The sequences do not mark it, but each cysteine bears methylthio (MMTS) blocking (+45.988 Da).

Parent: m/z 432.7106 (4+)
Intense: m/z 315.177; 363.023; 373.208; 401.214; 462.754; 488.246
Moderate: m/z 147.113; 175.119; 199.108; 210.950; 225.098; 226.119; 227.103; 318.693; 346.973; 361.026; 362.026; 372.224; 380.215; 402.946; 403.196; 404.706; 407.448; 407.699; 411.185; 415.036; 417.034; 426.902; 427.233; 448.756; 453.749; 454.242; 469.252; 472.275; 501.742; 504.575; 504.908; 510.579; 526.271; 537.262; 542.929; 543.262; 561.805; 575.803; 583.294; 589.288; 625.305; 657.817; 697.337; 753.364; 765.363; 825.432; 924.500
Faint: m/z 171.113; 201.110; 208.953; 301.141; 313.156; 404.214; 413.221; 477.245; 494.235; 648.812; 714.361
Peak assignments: 175.119 y1+; 401.214 y3+; 201.110 y3++; 488.246 y4+; 625.305 y5+; 313.156 y5++; 753.364 y6+; 477.245 y8++; 589.288 y10++; 657.817 y11++; 765.363 y13++; 510.579 y13+++; 542.929 y14+++; 407.448 y14++++; 199.108 b2+; 537.262 y9-NH3++; 648.812 y11-H2O++; 543.262 b10-H2O++; 171.113 a2+; 407.699 y14++++ isotope
Putative peptide: TPSQHSHSIQHSPER (confident)
Modifications: none
Molecular formula: C71H110N26O25
Calculated monoisotopic mass: 1726.8135 Da
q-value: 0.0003
Source protein: Bcl-2-associated transcription factor 1 (Bclaf1, Q8K019)
Residues: 256-270
Taxon: Mus musculus
Specificity: one end was not made by the enzyme

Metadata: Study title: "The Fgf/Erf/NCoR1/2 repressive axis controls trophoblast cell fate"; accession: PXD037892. Taxonomy: Mus musculus. For digestion, trypsin was used. Method used for fragmentation: HCD.